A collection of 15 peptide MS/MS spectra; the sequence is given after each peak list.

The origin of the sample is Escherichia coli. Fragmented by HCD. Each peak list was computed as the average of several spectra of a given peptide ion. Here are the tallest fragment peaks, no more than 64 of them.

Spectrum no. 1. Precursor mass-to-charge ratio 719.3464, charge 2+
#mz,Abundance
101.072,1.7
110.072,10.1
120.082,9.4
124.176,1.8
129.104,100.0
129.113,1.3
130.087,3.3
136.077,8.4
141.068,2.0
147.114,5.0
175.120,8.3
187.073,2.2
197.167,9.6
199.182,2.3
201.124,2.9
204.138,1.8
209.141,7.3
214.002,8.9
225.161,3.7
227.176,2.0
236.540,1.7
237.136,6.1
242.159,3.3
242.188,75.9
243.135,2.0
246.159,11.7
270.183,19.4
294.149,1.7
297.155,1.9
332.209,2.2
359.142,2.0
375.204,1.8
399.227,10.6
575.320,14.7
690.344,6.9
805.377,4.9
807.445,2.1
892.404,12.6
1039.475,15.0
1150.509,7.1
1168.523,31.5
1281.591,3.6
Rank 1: (cam)-VIEFSDDSIEAR
How sure: 0.99
Molecular formula: C61H96N16O24; Protein: Ferric uptake regulation protein (fur, P0A9A9); Taxon: Escherichia coli
Fragment assignments: 129.10 -> a1, 242.19 -> a2, 1168.52 -> y10, 270.18 -> b2, 1039.48 -> y9, 575.32 -> y5, 892.40 -> y8, 246.16 -> y2, 399.23 -> b3, 120.08 -> F immonium, 175.12 -> y1, 1150.51 -> y10-H2O, 690.34 -> y6, 805.38 -> y7, 1281.59 -> y11, 201.12 -> internal SI, 243.14 -> internal IE, 375.20 -> y3, 129.11 -> R immonium

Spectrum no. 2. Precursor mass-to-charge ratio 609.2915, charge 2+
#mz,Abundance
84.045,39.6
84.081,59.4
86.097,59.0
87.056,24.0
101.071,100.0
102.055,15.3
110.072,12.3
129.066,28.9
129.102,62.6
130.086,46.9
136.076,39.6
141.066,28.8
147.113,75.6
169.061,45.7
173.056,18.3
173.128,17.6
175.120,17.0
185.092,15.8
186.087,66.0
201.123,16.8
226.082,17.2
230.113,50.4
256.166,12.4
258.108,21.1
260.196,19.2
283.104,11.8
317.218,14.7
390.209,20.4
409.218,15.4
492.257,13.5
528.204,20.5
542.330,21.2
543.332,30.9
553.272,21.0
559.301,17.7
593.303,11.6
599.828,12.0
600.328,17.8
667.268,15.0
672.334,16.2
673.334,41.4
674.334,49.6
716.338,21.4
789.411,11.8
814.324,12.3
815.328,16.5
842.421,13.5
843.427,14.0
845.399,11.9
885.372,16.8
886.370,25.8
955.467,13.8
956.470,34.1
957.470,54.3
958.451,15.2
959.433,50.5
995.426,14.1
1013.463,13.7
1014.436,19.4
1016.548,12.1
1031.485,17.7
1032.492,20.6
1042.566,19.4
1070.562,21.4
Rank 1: GQNEDQN(ox)VGIK
How sure: 0.99
Molecular formula: C48H80N16O21; Protein: Chaperonin GroEL (groEL, P0A6F5); Taxon: Escherichia coli
Fragment assignments: 101.07 -> Q immonium, 147.11 -> y1, 186.09 -> b2, 129.10 -> y1-H2O, 84.08 -> K-NH3 immonium, 86.10 -> L/I immonium, 130.09 -> y1-NH3, 169.06 -> b2-NH3, 84.05 -> E-H2O immonium, 87.06 -> N immonium, 1032.49 -> y9, 260.20 -> y2, 102.06 -> E immonium, 317.22 -> y3, 789.41 -> y7, 283.10 -> b3-NH3

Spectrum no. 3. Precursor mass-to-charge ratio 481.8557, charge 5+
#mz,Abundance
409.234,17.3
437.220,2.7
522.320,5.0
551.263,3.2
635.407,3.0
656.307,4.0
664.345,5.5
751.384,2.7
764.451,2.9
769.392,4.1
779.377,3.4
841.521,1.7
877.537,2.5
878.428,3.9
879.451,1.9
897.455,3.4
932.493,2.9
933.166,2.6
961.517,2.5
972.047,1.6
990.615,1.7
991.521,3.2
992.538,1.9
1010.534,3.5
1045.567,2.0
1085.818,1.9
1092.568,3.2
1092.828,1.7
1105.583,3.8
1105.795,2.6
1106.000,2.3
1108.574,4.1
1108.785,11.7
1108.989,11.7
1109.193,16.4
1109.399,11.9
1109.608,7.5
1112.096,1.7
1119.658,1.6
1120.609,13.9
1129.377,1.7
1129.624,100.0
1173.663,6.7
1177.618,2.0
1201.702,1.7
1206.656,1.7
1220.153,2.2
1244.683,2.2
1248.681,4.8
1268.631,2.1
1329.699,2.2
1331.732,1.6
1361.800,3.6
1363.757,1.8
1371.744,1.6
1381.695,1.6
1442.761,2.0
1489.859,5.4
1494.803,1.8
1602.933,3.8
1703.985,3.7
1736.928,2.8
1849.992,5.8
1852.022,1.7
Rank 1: M(ox)TTNTHTLQIEEILELLPHR
How sure: 0.95
Molecular formula: C104H173N29O34S; Protein: 3-hydroxyacyl-[acyl-carrier-protein] dehydratase FabZ (fabZ, P0A6Q6); Taxon: Escherichia coli
Fragment assignments: 1129.62 -> y19^2, 409.23 -> y3, 1120.61 -> y19-H2O^2, 1489.86 -> y12, 522.32 -> y4, 1248.68 -> y10, 1602.93 -> y13, 1703.99 -> y14, 1361.80 -> y11, 635.41 -> y5, 764.45 -> y6, 877.54 -> y7, 1268.63 -> b11-H2O, 990.62 -> y8, 1119.66 -> y9

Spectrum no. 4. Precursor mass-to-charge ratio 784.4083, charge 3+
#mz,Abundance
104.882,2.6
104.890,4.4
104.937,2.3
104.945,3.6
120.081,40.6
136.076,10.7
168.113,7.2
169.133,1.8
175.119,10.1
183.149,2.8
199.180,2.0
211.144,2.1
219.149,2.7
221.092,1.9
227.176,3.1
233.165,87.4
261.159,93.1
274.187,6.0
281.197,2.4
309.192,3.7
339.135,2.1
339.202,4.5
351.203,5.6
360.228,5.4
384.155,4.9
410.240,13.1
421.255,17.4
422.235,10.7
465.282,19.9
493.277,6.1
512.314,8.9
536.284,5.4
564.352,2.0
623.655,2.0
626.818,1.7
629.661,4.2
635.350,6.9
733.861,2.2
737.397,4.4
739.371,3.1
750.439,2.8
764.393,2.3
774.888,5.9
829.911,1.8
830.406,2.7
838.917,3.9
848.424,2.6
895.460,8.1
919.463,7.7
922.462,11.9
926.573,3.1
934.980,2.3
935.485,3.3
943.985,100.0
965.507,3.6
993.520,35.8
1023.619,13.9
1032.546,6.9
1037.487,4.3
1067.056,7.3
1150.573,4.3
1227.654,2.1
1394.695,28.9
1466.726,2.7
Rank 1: LFVPLQAM(cam)PFIDGTEVDFVR
How sure: 0.98
Molecular formula: C110H167N25O30S; Protein: Iron-sulfur cluster assembly protein SufA (sufA, P77667); Taxon: Escherichia coli
Fragment assignments: 261.16 -> b2, 233.17 -> a2, 120.08 -> F immonium, 1394.70 -> y12, 421.26 -> y3, 410.24 -> internal PLQA, 922.46 -> y8, 175.12 -> y1, 635.35 -> y5, 274.19 -> y2, 536.28 -> y4, 360.23 -> b3, 339.20 -> internal PLQ, 1150.57 -> y10, 1037.49 -> y9, 183.15 -> internal PL-CO, 764.39 -> y6, 211.14 -> internal PL

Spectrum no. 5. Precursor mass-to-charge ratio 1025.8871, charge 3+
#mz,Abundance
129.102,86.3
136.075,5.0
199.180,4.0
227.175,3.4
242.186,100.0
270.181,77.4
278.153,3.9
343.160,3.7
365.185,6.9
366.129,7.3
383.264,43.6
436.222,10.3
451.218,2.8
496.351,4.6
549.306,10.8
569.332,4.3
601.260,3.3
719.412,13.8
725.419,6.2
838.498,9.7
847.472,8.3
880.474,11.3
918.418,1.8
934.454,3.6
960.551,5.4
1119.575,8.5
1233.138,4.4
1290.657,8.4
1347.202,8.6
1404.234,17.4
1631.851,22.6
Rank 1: (cam)-VLLLDNLSDYIKPGMSVEAIQGIIASMK
How sure: 0.99
Molecular formula: C137H231N33O42S2; Protein: Pole-localizer protein TmaR (tmaR, P0A8M6); Taxon: Escherichia coli
Fragment assignments: 242.19 -> a2, 129.10 -> a1, 270.18 -> b2, 383.26 -> b3, 1631.85 -> y16, 719.41 -> y7, 880.47 -> y17^2, 549.31 -> y5, 436.22 -> y4, 838.50 -> b7, 1347.20 -> y25^2, 1119.58 -> y21^2, 1290.66 -> y24^2, 847.47 -> y8, 366.13 -> internal SDY, 365.19 -> y3, 725.42 -> b6, 960.55 -> y9, 136.08 -> Y immonium, 496.35 -> b4, 1233.14 -> y23^2, 199.18 -> internal LL-CO, 278.15 -> y2, 343.16 -> internal LDN, 227.18 -> internal LL, 601.26 -> internal PGMSVE

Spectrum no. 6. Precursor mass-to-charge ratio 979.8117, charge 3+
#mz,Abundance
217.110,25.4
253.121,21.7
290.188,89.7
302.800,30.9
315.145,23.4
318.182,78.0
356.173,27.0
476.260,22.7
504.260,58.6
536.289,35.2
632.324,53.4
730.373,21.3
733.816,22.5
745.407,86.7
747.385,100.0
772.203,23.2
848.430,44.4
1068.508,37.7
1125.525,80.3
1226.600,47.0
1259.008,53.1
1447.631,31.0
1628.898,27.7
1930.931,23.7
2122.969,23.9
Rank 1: (cam)-LFWQLPGVYSTAAGYTGGYTPNPTYR
How sure: 0.90
Molecular formula: C138H193N33O39; Protein: Peptide methionine sulfoxide reductase MsrA (msrA, P0A744); Taxon: Escherichia coli
Fragment assignments: 747.39 -> y6, 290.19 -> a2, 745.41 -> b5, 1125.53 -> y10, 318.18 -> b2, 504.26 -> b3, 632.32 -> b4, 1226.60 -> y11, 848.43 -> y7, 1068.51 -> y9, 536.29 -> y4, 315.15 -> internal WQ, 476.26 -> a3, 730.37 -> y6-NH3

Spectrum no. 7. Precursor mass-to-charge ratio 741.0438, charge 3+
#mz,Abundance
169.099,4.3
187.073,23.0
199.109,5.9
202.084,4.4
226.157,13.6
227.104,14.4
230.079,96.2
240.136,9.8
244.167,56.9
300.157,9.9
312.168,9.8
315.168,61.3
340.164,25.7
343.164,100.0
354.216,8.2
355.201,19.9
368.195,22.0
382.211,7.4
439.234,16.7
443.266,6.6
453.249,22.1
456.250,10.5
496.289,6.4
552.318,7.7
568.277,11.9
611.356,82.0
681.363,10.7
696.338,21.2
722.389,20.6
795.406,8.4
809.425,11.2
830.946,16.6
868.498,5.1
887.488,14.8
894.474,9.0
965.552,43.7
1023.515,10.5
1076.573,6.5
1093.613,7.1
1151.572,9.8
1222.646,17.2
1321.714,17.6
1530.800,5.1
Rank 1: (succ)-GEILGGMAAVEQPEKPAAQPK
How sure: 0.90
Molecular formula: C96H157N25O33S; Protein: Small ribosomal subunit protein uS3 (rpsC, P0A7V3); Taxon: Escherichia coli
Fragment assignments: 611.36 -> y6, 244.17 -> y2, 965.55 -> y9, 368.20 -> internal PAAQ, 355.20 -> y3-NH3, 1321.71 -> y12, 1222.65 -> y11, 226.16 -> y2-H2O, 300.16 -> internal AVE, 240.14 -> internal PAA, 354.22 -> y3-H2O, 1093.61 -> y10, 443.27 -> y4, 1076.57 -> y10-NH3, 868.50 -> y8

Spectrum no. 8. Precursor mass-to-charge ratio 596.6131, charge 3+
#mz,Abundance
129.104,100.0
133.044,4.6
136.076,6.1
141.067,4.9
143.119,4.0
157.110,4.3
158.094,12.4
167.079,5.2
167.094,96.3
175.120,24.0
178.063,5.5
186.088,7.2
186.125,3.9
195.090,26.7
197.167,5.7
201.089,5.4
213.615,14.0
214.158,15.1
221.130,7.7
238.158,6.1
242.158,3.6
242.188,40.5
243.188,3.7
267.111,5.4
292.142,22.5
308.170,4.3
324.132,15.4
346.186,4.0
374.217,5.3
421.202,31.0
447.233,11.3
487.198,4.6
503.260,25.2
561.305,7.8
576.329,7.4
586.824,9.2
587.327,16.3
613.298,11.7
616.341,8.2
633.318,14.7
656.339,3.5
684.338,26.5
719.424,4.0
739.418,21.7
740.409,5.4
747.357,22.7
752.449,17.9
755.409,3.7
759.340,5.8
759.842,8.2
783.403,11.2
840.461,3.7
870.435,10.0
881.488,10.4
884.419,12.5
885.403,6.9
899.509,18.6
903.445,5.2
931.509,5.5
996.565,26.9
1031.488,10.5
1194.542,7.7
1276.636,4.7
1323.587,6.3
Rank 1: (cm)-VIGHEYFHNWTGNR
How sure: 0.99
Molecular formula: C81H110N24O23; Protein: Aminopeptidase N (pepN, P04825); Taxon: Escherichia coli
Fragment assignments: 175.12 -> y1, 747.36 -> y6, 633.32 -> y5, 884.42 -> y7, 158.09 -> y1-NH3, 447.23 -> y4, 1031.49 -> y8, 759.84 -> y12^2 iso1, 1194.54 -> y9, 1323.59 -> y10, 136.08 -> Y immonium, 759.34 -> y12^2, 157.11 -> y1-H2O, 346.19 -> y3

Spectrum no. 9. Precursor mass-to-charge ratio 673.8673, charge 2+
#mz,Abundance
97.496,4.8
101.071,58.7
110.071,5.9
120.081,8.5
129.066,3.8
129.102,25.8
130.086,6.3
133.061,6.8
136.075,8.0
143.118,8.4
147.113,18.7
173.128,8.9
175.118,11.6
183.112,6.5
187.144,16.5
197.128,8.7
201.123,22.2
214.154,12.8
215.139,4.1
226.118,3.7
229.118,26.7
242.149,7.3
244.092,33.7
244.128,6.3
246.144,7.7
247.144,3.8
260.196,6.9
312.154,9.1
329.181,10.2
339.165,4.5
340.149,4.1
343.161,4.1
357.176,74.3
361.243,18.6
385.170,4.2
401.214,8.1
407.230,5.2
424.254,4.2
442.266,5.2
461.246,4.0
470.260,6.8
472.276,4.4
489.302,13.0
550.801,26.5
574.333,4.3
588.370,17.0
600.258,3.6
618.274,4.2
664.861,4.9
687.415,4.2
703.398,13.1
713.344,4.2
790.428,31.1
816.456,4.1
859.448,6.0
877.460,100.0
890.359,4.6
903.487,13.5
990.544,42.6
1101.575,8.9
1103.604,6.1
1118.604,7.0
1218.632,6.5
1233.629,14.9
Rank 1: KDTVSELLTANR
How sure: 0.90
Molecular formula: C56H99N17O21; Protein: Argininosuccinate lyase (argH, P11447); Taxon: Escherichia coli
Fragment assignments: 903.49 -> y8, 175.12 -> y1, 1218.63 -> y11, 244.13 -> b2, 1103.60 -> y10, 664.86 -> prec-H2O^2, 574.33 -> y5, 687.42 -> y6, 816.46 -> y7, 461.25 -> y4, 226.12 -> b2-H2O

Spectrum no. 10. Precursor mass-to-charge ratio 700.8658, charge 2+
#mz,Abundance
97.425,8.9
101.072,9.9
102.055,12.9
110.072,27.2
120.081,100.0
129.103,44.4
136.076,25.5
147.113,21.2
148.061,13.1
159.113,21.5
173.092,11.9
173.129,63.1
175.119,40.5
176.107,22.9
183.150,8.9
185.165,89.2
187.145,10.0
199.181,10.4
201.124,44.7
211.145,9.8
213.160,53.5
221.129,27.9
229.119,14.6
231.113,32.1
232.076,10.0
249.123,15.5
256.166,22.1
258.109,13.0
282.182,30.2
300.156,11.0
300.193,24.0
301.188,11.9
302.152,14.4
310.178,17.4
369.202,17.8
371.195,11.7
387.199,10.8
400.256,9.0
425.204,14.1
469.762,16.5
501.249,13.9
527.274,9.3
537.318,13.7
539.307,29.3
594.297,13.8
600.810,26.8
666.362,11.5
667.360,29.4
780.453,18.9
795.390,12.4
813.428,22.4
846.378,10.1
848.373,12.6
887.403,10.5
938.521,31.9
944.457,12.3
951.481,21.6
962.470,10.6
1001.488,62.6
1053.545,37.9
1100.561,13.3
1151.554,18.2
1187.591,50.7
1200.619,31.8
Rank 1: IVSVGMF(deam)EHVGPK
How sure: 0.99
Molecular formula: C64H101N15O18S; Protein: Cyclopropane-fatty-acyl-phospholipid synthase (cfa, P0A9H7); Taxon: Escherichia coli
Fragment assignments: 120.08 -> F immonium, 185.17 -> a2, 1001.49 -> b9, 213.16 -> b2, 129.10 -> y1-H2O, 282.18 -> b3-H2O, 110.07 -> H immonium, 300.19 -> b3, 147.11 -> y1, 501.25 -> b9^2, 537.32 -> y5, 1100.56 -> b10, 102.06 -> E immonium, 301.19 -> y3, 666.36 -> y6, 400.26 -> y4

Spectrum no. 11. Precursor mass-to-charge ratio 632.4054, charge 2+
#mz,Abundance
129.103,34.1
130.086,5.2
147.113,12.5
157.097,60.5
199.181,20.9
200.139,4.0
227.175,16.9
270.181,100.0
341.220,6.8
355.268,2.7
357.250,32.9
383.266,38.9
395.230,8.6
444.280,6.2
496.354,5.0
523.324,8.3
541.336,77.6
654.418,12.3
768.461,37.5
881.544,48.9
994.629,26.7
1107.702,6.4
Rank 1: (carb)-LLLLNIPSPIK
How sure: 0.99
Molecular formula: C60H106N14O15; Protein: ATP-dependent RNA helicase HrpA (hrpA, P43329); Taxon: Escherichia coli
Fragment assignments: 270.18 -> b2, 541.34 -> y5, 157.10 -> b1, 881.54 -> y8, 383.27 -> b3, 768.46 -> y7, 129.10 -> a1, 357.25 -> y3, 994.63 -> y9, 199.18 -> internal LL-CO, 227.18 -> internal LL, 147.11 -> y1, 654.42 -> y6, 395.23 -> internal IPSP, 523.32 -> y5-H2O, 341.22 -> internal LLN, 444.28 -> y4, 130.09 -> y1-NH3, 496.35 -> b4, 355.27 -> a3

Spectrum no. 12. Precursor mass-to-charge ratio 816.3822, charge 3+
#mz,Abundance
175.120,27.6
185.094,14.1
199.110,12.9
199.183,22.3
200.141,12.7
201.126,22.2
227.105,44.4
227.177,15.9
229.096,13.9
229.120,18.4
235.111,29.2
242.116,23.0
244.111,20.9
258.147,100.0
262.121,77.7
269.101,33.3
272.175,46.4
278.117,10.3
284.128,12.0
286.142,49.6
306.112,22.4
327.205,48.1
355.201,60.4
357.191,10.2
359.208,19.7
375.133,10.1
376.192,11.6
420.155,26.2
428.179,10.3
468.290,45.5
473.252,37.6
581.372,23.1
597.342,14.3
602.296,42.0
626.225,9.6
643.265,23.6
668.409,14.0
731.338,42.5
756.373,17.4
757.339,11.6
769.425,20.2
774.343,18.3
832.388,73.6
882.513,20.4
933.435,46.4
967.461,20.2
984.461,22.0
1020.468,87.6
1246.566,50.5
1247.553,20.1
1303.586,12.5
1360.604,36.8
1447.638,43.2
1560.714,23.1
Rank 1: (carb)-DFNPSGIILSGGPESTTEENSPR
How sure: 0.99
Molecular formula: C102H159N29O41; Protein: GMP synthase [glutamine-hydrolyzing] (guaA, P04079); Taxon: Escherichia coli
Fragment assignments: 258.15 -> internal SGI, 1020.47 -> y9, 262.12 -> internal FN, 832.39 -> y7, 355.20 -> internal PSGI, 1246.57 -> y11, 272.18 -> y2, 933.44 -> y8, 468.29 -> internal PSGII, 227.11 -> internal PE, 1447.64 -> y14, 731.34 -> y6, 602.30 -> y5, 473.25 -> y4, 1360.60 -> y13, 175.12 -> y1, 420.16 -> b3, 581.37 -> internal PSGIIL, 1560.71 -> y15, 242.12 -> internal PSG, 306.11 -> b2, 199.18 -> internal II-CO, 201.13 -> internal LS, 1247.55 -> y11 iso1, 359.21 -> y3, 774.34 -> b7, 227.18 -> internal II, 185.09 -> internal PS, 199.11 -> internal PE-CO, 1303.59 -> y12, 284.13 -> internal GPE, 428.18 -> internal ENSP, 278.12 -> a2

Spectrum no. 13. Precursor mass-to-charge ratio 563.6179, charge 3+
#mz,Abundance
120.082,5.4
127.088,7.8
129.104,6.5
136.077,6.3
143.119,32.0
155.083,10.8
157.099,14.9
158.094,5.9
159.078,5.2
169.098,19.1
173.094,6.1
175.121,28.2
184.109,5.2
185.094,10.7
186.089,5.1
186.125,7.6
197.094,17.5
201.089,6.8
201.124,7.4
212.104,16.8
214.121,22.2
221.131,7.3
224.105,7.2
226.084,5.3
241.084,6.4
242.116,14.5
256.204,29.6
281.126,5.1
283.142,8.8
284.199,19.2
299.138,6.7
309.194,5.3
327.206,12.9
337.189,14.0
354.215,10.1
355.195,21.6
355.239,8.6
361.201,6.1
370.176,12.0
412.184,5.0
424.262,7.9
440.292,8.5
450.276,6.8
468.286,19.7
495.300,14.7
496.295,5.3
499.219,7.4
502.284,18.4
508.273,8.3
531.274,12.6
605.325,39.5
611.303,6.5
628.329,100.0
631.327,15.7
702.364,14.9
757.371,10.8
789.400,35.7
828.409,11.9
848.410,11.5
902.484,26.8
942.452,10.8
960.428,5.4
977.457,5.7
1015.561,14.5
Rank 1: (cam)-LLASAAQENEPFWR
How sure: 0.99
Molecular formula: C76H113N21O23; Protein: Peptidase B (pepB, P37095); Taxon: Escherichia coli
Fragment assignments: 605.33 -> y4, 143.12 -> a1, 256.20 -> a2, 175.12 -> y1, 284.20 -> b2, 495.30 -> b5-H2O, 848.41 -> y6, 355.24 -> b3, 508.27 -> y3, 424.26 -> b4-H2O, 361.20 -> y2, 158.09 -> y1-NH3, 977.46 -> y7, 120.08 -> F immonium, 960.43 -> y7-NH3, 496.30 -> b5-H2O iso1

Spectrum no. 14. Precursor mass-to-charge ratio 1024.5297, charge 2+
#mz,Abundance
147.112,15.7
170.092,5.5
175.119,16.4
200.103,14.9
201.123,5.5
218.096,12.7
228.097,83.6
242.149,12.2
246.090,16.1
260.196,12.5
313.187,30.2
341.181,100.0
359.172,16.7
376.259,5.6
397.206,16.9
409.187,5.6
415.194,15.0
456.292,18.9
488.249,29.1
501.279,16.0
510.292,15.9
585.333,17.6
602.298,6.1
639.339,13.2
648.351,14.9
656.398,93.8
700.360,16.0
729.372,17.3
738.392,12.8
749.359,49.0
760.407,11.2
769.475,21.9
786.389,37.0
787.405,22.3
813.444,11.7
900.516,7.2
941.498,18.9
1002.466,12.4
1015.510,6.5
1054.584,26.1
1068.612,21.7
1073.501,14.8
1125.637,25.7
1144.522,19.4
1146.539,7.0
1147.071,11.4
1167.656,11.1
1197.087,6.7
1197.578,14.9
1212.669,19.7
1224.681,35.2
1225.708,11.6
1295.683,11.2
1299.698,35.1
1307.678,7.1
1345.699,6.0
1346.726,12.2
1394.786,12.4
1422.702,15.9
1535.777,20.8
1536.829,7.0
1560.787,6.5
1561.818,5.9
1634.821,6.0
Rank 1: (fo)-AQIFNFSSGPAMLPAEVLK
How sure: 0.99
Molecular formula: C94H146N22O27S; Protein: Phosphoserine aminotransferase (serC, P23721); Taxon: Escherichia coli
Fragment assignments: 341.18 -> b3, 656.40 -> y6, 228.10 -> b2, 749.36 -> b6, 1299.70 -> y13, 313.19 -> a3, 488.25 -> b4, 1125.64 -> y11, 769.48 -> y7, 1068.61 -> y10, 1212.67 -> y12, 397.21 -> internal PAEV, 510.29 -> internal PAEVL, 147.11 -> y1, 200.10 -> a2, 260.20 -> y2, 242.15 -> internal QI, 900.52 -> y8, 1015.51 -> prec-H2O^2, 602.30 -> b5, 409.19 -> internal FNF

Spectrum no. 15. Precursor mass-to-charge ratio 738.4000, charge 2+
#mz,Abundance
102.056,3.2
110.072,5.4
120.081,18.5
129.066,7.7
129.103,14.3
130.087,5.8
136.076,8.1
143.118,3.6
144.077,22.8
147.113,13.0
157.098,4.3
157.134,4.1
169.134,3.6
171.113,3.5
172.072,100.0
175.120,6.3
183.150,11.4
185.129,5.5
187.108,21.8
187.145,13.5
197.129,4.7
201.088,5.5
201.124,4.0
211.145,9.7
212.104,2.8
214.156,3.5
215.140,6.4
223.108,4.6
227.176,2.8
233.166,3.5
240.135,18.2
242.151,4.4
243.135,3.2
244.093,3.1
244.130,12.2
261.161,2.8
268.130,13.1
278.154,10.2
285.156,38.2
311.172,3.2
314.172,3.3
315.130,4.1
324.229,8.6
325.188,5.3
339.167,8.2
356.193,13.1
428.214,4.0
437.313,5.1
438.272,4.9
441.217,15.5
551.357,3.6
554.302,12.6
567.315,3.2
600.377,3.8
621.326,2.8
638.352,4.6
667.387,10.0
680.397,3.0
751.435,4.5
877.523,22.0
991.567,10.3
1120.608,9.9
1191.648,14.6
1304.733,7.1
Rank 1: (carb)-QIAENPILLYMK
How sure: 0.99
Molecular formula: C67H110N16O19S; Protein: Glutaredoxin 4 (grxD, P0AC69); Taxon: Escherichia coli
Fragment assignments: 172.07 -> b1, 285.16 -> b2, 144.08 -> a1, 877.52 -> y7, 441.22 -> y3, 1191.65 -> y10, 129.10 -> y1-H2O, 268.13 -> b2-NH3, 356.19 -> b3, 147.11 -> y1, 554.30 -> y4, 183.15 -> internal PI-CO, 991.57 -> y8, 278.15 -> y2, 667.39 -> y5, 1120.61 -> y9, 211.15 -> internal PI, 324.23 -> internal PIL, 339.17 -> b3-NH3, 136.08 -> Y immonium, 1304.73 -> y11, 130.09 -> y1-NH3, 201.09 -> internal AE, 185.13 -> internal IA, 325.19 -> internal NPI, 437.31 -> internal PILL, 438.27 -> internal NPIL, 157.13 -> internal IA-CO, 315.13 -> internal AEN, 428.21 -> internal IAEN, 600.38 -> internal PILLY, 314.17 -> internal IAE, 102.06 -> E immonium, 244.09 -> internal EN, 227.18 -> internal IL, 212.10 -> internal NP